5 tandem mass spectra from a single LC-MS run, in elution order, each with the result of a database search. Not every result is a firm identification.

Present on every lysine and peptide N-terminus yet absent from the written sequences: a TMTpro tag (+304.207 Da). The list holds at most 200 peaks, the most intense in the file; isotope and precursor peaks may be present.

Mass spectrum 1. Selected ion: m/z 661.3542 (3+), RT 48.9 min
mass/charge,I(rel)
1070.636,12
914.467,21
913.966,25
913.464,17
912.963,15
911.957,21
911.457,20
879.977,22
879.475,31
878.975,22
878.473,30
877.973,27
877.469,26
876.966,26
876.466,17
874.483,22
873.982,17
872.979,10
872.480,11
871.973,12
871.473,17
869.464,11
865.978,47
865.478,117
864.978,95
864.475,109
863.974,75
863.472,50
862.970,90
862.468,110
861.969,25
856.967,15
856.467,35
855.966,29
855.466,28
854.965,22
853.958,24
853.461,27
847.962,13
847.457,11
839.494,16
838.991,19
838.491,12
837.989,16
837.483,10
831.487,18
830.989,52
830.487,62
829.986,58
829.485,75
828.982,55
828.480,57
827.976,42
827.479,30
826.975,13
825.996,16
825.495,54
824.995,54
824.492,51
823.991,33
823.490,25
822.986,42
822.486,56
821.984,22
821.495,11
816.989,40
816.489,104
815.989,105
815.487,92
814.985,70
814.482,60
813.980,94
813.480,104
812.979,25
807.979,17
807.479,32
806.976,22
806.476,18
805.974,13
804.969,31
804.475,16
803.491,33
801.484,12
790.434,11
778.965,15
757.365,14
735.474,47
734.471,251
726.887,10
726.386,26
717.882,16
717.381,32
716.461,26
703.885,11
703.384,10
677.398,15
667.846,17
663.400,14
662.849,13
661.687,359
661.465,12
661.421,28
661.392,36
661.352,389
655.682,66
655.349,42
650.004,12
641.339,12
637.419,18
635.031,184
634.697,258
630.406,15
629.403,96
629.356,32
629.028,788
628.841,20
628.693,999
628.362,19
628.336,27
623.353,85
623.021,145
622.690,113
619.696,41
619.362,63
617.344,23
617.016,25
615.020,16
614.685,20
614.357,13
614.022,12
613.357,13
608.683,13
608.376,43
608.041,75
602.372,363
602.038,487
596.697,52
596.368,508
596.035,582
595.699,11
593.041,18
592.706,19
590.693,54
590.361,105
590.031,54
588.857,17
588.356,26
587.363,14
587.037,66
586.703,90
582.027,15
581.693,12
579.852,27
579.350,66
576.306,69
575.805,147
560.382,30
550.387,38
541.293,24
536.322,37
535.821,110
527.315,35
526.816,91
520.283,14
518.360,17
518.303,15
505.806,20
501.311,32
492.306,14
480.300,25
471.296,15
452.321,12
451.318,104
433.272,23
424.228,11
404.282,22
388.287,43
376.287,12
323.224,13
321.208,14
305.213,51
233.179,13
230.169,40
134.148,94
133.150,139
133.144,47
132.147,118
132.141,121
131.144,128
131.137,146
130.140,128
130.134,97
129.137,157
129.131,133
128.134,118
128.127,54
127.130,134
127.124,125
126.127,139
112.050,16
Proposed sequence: VRS(ph)PTRS(ph)PSVK
Conf.: near certain
Molecular formula: C67[13C]14H144N20[15N]4O28P2
Precursor mass error: -0.0 ppm
Backbone bonds with an ion: 8 of 10
Peak labels: p-H3PO4³⁺ (628.693), p-H3PO4³⁺ iso1 (629.028), p³⁺ (661.352), y4 (734.471), reporter (129.137), b7-H3PO4²⁺ (575.805), reporter (131.137), reporter (133.150), reporter (126.127), reporter (127.130), reporter (129.131), reporter (130.140), reporter (131.144), reporter (127.124), reporter (132.141), reporter (128.134), reporter (132.147), y1 (451.318), reporter (130.134), b3-H3PO4 (629.403), reporter (134.148), b7-H3PO4²⁺ iso1 (576.306), p-NH3³⁺ (655.682), y8-H3PO4²⁺ (579.350), reporter (128.127), whole tag (305.213), reporter (133.144), y4 iso1 (735.474), p-H2O³⁺ (655.349), y2 (550.387), y5-H3PO4 (803.491), b10-H3PO4²⁺ (717.381), b2 (560.382), y8-H3PO4²⁺ iso1 (579.852), y8²⁺ (628.336), y4-H2O (716.461), y6-H3PO4²⁺ (480.300), b6²⁺ (541.293), b1 (404.282), y8²⁺ iso1 (628.841), y3 (637.419), b9-H3PO4²⁺ (667.846), b10-H3PO4²⁺ iso1 (717.882), b3-H3PO4 iso1 (630.406), y6-H2O²⁺ (520.283), b6-H3PO4²⁺ (492.306), b10-H2O²⁺ (757.365), a1 (376.287), y1 iso1 (452.321)

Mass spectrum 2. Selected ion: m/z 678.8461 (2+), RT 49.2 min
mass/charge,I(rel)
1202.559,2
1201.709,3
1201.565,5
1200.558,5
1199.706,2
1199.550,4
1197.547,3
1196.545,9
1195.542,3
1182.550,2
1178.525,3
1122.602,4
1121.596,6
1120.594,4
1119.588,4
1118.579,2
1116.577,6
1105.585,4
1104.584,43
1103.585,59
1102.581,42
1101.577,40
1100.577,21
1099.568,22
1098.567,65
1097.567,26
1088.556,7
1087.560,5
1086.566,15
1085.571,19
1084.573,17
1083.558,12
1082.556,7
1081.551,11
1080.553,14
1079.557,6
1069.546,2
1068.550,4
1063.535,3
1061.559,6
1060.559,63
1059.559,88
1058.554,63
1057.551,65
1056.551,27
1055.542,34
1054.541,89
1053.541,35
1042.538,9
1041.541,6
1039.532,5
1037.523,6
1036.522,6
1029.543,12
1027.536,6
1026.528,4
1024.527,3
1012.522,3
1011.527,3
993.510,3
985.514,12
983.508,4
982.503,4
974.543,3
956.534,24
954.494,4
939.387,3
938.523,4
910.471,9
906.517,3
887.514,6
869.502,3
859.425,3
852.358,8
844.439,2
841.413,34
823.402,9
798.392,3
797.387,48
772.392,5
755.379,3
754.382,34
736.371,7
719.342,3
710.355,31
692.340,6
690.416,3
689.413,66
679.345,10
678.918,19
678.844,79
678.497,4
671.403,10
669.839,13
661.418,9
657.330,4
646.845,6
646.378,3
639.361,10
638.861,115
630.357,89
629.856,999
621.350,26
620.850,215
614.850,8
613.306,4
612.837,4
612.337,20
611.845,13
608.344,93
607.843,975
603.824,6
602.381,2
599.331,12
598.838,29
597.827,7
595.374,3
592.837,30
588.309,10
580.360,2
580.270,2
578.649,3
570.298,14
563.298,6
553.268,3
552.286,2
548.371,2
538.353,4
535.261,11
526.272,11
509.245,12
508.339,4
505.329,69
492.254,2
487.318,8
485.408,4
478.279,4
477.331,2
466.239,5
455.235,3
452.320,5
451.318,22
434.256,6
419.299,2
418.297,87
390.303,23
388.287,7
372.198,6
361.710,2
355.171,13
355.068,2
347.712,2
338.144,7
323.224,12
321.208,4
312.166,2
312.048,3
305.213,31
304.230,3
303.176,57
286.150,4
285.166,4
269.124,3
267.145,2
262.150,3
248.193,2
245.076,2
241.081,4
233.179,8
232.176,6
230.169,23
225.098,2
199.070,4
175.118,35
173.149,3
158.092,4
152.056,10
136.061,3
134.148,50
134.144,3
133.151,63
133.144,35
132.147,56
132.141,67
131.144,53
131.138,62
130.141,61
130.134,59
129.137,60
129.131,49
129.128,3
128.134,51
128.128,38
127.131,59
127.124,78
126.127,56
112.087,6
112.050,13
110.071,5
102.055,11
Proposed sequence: LSPSPTS(ph)QR
Conf.: toss-up
Next best: LSPSPT(ph)SQR [long shot]
Same sequence; the site is what is uncertain.
Peak labels, taking the likeliest candidate: p-H3PO4²⁺ (629.856), p-H3PO4²⁺ iso1 (630.357), b1 (418.297), p²⁺ (678.844), reporter (127.124), b2 (505.329), reporter (132.141), b4 (689.413), reporter (133.151), reporter (131.138), reporter (130.141), reporter (129.137), reporter (127.131), reporter (130.134), y2 (303.176), reporter (132.147), reporter (126.127), reporter (131.144), reporter (128.134), reporter (134.148), reporter (129.131), reporter (128.128), y1 (175.118), reporter (133.144), y7-H3PO4 (754.382), y8-H3PO4 (841.413), whole tag (305.213), b7-H3PO4 (956.534), a1 (390.303), y5-H3PO4 (570.298), p-H2O²⁺ (669.839), b4-H2O (671.403), p²⁺ iso1 (679.345), a4 (661.418), y7 (852.358), b2-H2O (487.318), imm R-NH3 (112.087), b6 (887.514), y3-H3PO4 (372.198), y1-NH3 (158.092), y6-H3PO4 (657.330), y2-NH3 (286.150), y2-H2O (285.166), y8 (939.387), reporter (134.144), b6-H2O (869.502), reporter (129.128), b4 iso1 (690.416), y7-H3PO4 iso1 (755.379), b3 (602.381), b1 iso1 (419.299), a2 (477.331)

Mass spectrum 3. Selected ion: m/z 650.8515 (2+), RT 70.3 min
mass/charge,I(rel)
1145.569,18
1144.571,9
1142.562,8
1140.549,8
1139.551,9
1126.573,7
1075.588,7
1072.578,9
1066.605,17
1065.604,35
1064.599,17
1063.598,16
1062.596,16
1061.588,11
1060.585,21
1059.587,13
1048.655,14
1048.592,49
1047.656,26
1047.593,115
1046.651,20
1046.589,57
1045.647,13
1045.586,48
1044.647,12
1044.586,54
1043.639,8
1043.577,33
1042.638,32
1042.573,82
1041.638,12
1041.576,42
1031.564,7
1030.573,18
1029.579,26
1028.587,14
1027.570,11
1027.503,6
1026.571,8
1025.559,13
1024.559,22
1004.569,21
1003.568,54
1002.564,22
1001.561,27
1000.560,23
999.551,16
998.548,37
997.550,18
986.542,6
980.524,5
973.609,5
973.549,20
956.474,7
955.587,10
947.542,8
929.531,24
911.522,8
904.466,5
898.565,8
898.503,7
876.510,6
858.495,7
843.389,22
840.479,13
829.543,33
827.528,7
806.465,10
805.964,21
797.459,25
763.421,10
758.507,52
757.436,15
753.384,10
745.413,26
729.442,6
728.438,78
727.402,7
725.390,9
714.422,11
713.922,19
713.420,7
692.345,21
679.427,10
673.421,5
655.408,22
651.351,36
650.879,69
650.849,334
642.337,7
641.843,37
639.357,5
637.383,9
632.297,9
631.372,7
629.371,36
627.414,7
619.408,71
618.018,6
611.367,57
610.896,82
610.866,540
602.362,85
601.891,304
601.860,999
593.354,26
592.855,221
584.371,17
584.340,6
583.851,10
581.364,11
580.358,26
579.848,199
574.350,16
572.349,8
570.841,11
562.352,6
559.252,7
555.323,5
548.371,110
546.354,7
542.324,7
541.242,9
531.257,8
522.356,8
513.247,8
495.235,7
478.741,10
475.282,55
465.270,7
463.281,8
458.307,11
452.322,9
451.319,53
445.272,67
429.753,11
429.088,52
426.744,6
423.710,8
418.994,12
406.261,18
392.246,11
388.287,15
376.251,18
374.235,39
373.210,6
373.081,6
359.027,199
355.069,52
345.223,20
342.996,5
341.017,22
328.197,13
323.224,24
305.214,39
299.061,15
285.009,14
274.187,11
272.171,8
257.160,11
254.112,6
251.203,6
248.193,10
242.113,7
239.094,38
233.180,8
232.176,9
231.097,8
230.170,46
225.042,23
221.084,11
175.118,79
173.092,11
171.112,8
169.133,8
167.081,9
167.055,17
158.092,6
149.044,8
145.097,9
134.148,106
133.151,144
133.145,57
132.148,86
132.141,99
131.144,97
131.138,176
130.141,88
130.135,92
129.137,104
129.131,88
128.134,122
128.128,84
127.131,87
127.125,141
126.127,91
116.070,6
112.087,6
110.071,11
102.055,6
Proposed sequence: TS(ph)VGNIAVR
Conf.: very likely
Molecular formula: C46[13C]7H95N14[15N]2O19P
Precursor mass error: +0.9 ppm
Backbone bonds with an ion: 8 of 8
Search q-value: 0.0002
Peak labels: p-H3PO4²⁺ (601.860), p²⁺ (650.849), reporter (131.138), reporter (133.151), reporter (127.125), reporter (128.134), reporter (134.148), reporter (129.137), reporter (132.141), reporter (131.144), reporter (130.135), reporter (126.127), reporter (129.131), reporter (130.141), reporter (127.131), reporter (132.148), p-H3PO4²⁺ iso1 (602.362), reporter (128.128), y1 (175.118), y7 (728.438), reporter (133.145), b2-H3PO4 (475.282), whole tag (305.214), p-H2O²⁺ (641.843), y6 (629.371), p²⁺ iso1 (651.351), b5-H3PO4 (745.413), y8-H3PO4 (797.459), b7-H3PO4 (929.531), b5 (843.389), y3 (345.223), b1 (406.261), b3-H3PO4 (574.350), y3-NH3 (328.197), y2-NH3 (257.160), y4 (458.307), y2 (274.187), y5 (572.349), b6 (956.474), b4-H3PO4 (631.372), b6-H3PO4 (858.495), b8 (1126.573), b7 (1027.503), y7 iso1 (729.442), y1-NH3 (158.092), imm R-NH3 (112.087), y5-NH3 (555.323)

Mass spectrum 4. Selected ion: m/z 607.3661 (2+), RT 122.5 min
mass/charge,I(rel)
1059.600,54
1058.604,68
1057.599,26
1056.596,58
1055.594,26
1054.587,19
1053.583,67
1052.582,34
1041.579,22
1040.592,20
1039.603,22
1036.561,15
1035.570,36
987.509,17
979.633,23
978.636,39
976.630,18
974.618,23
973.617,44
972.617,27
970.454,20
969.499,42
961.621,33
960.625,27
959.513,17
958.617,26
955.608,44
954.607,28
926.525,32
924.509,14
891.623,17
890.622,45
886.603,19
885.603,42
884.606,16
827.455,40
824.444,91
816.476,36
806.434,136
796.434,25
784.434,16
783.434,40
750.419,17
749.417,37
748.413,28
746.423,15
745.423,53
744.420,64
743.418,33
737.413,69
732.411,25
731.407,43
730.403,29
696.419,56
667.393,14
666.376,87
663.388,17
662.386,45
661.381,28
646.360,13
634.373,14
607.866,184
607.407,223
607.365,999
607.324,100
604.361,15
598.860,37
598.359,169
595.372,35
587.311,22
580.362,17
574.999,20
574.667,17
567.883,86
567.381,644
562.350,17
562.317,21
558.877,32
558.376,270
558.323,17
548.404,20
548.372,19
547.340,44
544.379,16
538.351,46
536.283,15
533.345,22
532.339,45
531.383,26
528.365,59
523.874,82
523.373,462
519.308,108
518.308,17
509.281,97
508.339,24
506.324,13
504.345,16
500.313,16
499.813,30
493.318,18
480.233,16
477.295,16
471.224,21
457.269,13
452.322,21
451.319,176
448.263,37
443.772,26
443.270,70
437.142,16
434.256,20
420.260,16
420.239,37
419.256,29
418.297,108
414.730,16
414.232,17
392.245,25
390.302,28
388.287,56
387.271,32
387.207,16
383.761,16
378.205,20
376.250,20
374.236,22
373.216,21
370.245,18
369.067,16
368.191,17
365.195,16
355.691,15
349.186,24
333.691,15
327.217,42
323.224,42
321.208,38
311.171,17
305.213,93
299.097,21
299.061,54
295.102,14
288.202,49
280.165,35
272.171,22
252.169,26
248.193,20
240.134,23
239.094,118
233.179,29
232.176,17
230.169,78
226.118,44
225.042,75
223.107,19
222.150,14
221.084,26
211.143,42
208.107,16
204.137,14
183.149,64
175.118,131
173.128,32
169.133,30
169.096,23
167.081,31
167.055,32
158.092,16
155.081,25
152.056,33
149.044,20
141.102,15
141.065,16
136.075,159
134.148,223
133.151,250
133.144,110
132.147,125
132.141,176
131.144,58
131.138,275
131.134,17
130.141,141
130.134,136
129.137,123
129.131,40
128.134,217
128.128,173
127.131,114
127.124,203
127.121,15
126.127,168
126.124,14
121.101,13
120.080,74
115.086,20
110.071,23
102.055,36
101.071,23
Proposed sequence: no reliable match

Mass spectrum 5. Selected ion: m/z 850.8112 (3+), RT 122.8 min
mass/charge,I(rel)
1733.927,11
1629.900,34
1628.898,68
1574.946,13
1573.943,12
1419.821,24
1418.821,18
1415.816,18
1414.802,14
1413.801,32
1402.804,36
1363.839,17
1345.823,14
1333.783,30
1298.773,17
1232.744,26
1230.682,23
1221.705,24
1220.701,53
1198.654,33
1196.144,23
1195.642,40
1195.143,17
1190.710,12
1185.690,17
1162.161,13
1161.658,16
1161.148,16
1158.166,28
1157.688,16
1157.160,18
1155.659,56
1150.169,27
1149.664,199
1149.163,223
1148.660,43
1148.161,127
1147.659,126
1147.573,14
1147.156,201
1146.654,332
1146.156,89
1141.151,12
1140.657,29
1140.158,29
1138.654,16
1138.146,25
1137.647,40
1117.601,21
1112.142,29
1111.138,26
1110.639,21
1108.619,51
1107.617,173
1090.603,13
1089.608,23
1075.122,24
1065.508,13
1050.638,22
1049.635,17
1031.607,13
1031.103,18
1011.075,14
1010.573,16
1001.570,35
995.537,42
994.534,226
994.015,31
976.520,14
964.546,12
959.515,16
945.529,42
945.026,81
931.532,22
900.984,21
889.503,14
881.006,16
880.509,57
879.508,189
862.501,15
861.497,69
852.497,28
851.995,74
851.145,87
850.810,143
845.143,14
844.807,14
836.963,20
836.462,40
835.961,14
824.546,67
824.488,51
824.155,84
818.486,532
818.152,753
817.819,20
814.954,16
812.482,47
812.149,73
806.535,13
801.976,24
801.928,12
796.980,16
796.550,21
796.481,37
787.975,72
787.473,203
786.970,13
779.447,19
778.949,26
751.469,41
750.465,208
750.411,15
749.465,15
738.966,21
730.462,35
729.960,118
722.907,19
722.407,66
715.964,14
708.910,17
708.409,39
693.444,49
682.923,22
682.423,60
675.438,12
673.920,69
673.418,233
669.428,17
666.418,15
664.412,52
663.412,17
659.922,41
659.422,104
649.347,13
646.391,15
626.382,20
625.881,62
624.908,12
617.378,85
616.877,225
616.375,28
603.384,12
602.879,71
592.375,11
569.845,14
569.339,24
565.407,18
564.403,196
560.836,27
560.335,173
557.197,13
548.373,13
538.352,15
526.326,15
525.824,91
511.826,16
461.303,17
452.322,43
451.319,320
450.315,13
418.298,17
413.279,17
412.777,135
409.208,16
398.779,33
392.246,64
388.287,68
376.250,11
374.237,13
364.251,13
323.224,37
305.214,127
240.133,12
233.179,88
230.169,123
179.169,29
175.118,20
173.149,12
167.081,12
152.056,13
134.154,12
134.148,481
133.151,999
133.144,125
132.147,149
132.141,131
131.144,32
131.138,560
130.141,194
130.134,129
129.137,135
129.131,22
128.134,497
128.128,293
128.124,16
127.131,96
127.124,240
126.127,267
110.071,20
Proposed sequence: SKPES(ph)LILDEGELK
Conf.: near certain
Molecular formula: C92[13C]21H192N19[15N]6O37P
Precursor mass error: -2.3 ppm
Backbone bonds with an ion: 13 of 13
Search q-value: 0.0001
Peak labels: reporter (133.151), p-H3PO4³⁺ (818.152), reporter (131.138), p-H3PO4³⁺ iso1 (818.486), reporter (128.134), reporter (134.148), y1 (451.319), reporter (128.128), reporter (126.127), reporter (127.124), b7-H3PO4²⁺ (673.418), y6 (994.534), b6-H3PO4²⁺ (616.877), y4 (750.465), b9-H3PO4²⁺ (787.473), y2 (564.403), reporter (130.141), y5 (879.508), b5-H3PO4²⁺ (560.335), y7 (1107.617), reporter (132.147), p³⁺ (850.810), reporter (129.137), b2²⁺ (412.777), reporter (132.141), reporter (130.134), whole tag (305.214), reporter (133.144), b8-H3PO4²⁺ (729.960), reporter (127.131), b4²⁺ (525.824), p³⁺ iso1 (851.145), b6-H3PO4²⁺ iso1 (617.378), b12-H3PO4²⁺ (945.026), b9-H3PO4²⁺ iso1 (787.975), b7-H3PO4²⁺ iso1 (673.920), y5-H2O (861.497), y12-H3PO4 (1628.898), b2 (824.546), b7²⁺ (722.407), b1 (392.246), y5 iso1 (880.509), y8 (1220.701), y7 iso1 (1108.619), y3 (693.444), y1 iso1 (452.322), b12-H3PO4²⁺ iso1 (945.529), y6 iso1 (995.537), y4 iso1 (751.469), b9²⁺ (836.462), y10-H3PO4 (1402.804), b8-H3PO4²⁺ iso1 (730.462), b13-H3PO4²⁺ (1001.570), y12-H3PO4 iso1 (1629.900), reporter (131.144), b12²⁺ (994.015), y9 (1333.783), b5-H3PO4²⁺ iso1 (560.836), b6-H3PO4 (1232.744), b8²⁺ (778.949), y8 iso1 (1221.705), y7-H2O (1089.608), reporter (129.131), b4 (1050.638), a2 (796.550), b10²⁺ (900.984), b9²⁺ iso1 (836.963), b7²⁺ iso1 (722.907), b8²⁺ iso1 (779.447), y2 iso1 (565.407), y13-H3PO4²⁺ (1031.103), b2²⁺ iso1 (413.279), b3²⁺ (461.303), reporter (128.124), y12-H3PO4²⁺ (814.954), y5-H2O iso1 (862.501), b4²⁺ iso1 (526.326), y6-H2O (976.520), p-H2O³⁺ iso1 (845.143), p-H2O³⁺ (844.807), b7-H3PO4 (1345.823), b2-H2O (806.535), b9-H3PO4 iso1 (1574.946), y13-H3PO4²⁺ iso1 (1031.607), a1 (364.251), y7-H2O iso1 (1090.603), b9-H3PO4 (1573.943), y3-H2O (675.438), reporter (134.154)

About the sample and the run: Experimental condition: fraction: 1. The protein sample was treated with trypsin for digestion. How were the ions fragmented? By HCD.